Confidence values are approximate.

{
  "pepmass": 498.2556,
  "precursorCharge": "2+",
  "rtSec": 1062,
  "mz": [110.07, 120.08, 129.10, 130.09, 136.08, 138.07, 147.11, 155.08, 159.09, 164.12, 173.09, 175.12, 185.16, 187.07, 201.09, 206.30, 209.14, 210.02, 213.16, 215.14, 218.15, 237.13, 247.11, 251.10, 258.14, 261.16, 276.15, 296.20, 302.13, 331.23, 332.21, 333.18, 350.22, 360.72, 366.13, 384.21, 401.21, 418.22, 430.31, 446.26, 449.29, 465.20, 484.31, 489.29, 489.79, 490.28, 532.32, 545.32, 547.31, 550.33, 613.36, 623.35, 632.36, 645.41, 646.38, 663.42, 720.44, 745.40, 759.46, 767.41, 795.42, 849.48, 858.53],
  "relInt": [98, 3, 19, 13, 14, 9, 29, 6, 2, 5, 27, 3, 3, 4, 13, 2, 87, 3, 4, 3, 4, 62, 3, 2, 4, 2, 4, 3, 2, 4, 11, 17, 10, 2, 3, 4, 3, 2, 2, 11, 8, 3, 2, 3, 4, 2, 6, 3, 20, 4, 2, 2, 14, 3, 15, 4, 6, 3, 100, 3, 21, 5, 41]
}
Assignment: AEYSDVLAK (0.99)
PTMs: none; Monoisotopic mass: 994.4971 Da; Intensity explained: 21%; Source protein: Transcription factor Gibbin (AHDC1, Q5TGY3)
Peak assignments: 147.11 = y1, 218.15 = y2, 331.23 = y3, 430.31 = y4, 545.32 = y5, 632.36 = y6, 795.42 = y7, 201.09 = b2, 129.10 = y1-H2O, 130.09 = y1-NH3, 173.09 = a2, 136.08 = imm. Y

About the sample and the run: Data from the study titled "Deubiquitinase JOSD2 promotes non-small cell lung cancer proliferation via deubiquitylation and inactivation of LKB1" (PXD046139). Biological source: Homo sapiens. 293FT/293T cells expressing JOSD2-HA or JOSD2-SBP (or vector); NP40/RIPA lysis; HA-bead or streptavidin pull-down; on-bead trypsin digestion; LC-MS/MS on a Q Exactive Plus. Cleaved with trypsin. The mass spectrometer used was Q Exactive Plus, with HCD as the fragmentation method.